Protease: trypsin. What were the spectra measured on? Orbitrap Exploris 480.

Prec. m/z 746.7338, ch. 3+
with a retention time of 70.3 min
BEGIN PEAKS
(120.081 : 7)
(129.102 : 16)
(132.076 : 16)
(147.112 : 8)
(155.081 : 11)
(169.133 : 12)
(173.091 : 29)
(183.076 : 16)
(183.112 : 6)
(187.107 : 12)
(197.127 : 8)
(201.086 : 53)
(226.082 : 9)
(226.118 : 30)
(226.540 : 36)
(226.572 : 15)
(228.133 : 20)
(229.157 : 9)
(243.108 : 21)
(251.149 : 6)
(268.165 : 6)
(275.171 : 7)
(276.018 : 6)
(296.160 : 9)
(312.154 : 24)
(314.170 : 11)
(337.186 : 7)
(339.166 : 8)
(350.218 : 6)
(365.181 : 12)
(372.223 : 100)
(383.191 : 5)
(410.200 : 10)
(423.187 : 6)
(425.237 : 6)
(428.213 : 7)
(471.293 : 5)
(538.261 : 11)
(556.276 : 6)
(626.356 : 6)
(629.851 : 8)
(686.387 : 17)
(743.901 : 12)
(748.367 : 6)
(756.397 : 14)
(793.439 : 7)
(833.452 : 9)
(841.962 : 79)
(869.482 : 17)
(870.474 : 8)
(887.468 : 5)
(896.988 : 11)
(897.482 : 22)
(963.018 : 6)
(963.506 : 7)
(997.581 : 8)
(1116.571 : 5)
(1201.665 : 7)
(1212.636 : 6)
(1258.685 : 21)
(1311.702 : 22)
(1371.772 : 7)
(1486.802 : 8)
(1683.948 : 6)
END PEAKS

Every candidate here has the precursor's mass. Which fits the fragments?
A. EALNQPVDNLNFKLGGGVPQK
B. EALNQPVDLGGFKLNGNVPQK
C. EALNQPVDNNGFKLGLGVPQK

(B)

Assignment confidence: confident
Peaks accounted for: 147.112 [y1]; 275.171 [y2]; 372.223 [y3]; 471.293 [y4]; 756.397 [y7]; 869.482 [y8]; 997.581 [y9]; 1201.665 [y11]; 1258.685 [y12]; 629.851 [y12²⁺]; 1371.772 [y13]; 686.387 [y13²⁺]; 1486.802 [y14]; 743.901 [y14²⁺]; 793.439 [y15²⁺]; 841.962 [y16²⁺]; 963.018 [y18²⁺]; 201.086 [b2]; 314.170 [b3]; 428.213 [b4]; 556.276 [b5]; 129.102 [y1-H2O]; 833.452 [y16-NH3²⁺]; 896.988 [y17-H2O²⁺]; 897.482 [y17-NH3²⁺]; 183.076 [b2-H2O]; 296.160 [b3-H2O]; 410.200 [b4-H2O]; 538.261 [b5-H2O]; 173.091 [a2]; 169.133 [internal PV-CO]; 197.127 [internal PV]; 226.118 [internal QP]; 228.133 [internal LN]; 243.108 [internal NQ]; 312.154 [internal PVD]; 425.237 [internal PVDL]; 120.081 [immonium F]